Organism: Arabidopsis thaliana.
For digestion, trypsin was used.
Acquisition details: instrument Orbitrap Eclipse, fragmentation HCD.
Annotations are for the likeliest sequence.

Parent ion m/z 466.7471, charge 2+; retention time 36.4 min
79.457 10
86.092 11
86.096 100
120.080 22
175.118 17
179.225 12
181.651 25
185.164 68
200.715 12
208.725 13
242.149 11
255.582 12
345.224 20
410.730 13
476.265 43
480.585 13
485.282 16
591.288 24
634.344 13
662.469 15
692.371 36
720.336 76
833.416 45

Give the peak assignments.
86.096,L/I immonium
175.118,y(1)
185.164,a(2)
345.224,y(3)
476.265,y(4)
591.288,y(5)
720.336,y(6)
833.416,y(7)

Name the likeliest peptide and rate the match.
VLEDMGLR
Certainty: confident, 99%

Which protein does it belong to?
Glutamate--tRNA ligase, cytoplasmic (At5g26710, O82462), residues 425 to 432; the same sequence is also encoded elsewhere (other genes: 3).

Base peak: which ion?
The ion at m/z 86.096 is L/I immonium, corresponding to the immonium ion of leucine or isoleucine.

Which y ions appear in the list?
y1, y3, y4, y5, y6 and y7.